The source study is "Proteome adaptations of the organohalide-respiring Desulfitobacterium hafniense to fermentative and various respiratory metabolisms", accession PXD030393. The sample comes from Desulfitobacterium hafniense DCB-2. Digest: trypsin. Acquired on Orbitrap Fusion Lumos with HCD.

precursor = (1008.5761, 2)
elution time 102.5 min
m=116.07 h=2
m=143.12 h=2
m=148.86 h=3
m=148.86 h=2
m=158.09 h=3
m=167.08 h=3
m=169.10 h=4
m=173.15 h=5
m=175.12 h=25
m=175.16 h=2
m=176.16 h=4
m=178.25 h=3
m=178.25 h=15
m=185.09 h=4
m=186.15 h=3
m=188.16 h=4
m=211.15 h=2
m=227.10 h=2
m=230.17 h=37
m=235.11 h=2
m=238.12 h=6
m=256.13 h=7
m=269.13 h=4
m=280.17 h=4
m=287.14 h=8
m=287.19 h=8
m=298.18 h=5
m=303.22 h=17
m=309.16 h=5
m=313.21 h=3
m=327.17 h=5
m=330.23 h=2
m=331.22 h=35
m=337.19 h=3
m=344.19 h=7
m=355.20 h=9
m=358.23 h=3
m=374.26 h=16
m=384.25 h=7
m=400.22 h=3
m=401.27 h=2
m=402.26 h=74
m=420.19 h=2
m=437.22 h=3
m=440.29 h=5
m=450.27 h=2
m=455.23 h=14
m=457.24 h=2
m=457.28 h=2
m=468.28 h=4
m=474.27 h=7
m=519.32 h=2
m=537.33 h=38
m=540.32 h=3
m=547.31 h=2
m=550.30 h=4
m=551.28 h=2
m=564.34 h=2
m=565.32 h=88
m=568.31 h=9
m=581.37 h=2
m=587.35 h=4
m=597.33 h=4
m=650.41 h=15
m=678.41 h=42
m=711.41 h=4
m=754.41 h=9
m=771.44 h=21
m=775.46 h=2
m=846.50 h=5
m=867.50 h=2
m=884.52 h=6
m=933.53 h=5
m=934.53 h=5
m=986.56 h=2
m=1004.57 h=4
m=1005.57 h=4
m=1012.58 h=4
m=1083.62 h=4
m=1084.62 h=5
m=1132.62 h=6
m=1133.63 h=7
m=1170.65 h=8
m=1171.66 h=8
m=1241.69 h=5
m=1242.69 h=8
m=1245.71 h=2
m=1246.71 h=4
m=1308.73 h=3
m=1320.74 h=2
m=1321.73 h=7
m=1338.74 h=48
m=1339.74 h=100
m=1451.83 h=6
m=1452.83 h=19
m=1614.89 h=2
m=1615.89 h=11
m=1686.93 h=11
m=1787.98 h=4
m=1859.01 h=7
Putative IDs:
#1 [+229.1629]-TAYLPASAQLPSLGIER, 99%
PTMs: a TMT 6/10/11-plex tag on the N-terminus
Chemical formula: C88[13C]4H151N22[15N]O27
Calculated monoisotopic mass: 2015.1254 Da
Explained intensity: 71%
Bonds covered: 13 of 16
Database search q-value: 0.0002
Source protein: Inner-membrane translocator (Dhaf_2257, B8FSS7)
Marked peaks: 158.09 = y1-NH3, 167.08 = internal PS-H2O, 169.10 = internal PA, 175.12 = y1, 185.09 = internal PS, 211.15 = internal LP, 230.17 = whole tag, 235.11 = internal AY, 238.12 = internal PAS-H2O, 256.13 = internal PAS, 280.17 = internal LPS-H2O, 287.14 = y2-NH3, 298.18 = internal LPS, 303.22 = a1, 327.17 = internal PASA, 331.22 = b1, 355.20 = internal PSLG, 374.26 = a2, 384.25 = b2-H2O, 400.22 = y3-NH3, 402.26 = b2, 455.23 = internal PASAQ, 457.24 = y4-NH3, 468.28 = internal PSLGI, 474.27 = y4, 537.33 = a3, 547.31 = b3-H2O, 565.32 = b3, 568.31 = internal PASAQL, 587.35 = y5, 597.33 = internal PSLGIE, 650.41 = a4, 678.41 = b4, 754.41 = y7-NH3, 771.44 = y7, 775.46 = b5, 846.50 = b6, 867.50 = y8-NH3, 884.52 = y8, 933.53 = b7, 934.53 = b7 isotope, 986.56 = b8-H2O, 1004.57 = b8, 1005.57 = b8 isotope, 1012.58 = y9, 1083.62 = y10, 1084.62 = y10 isotope, 1132.62 = b9, 1133.63 = b9 isotope, 1170.65 = y11, 1171.66 = y11 isotope, 1241.69 = y12, 1245.71 = b10, 1320.74 = y13-H2O, 1321.73 = y13-NH3, 1338.74 = y13, 1451.83 = y14, 1614.89 = y15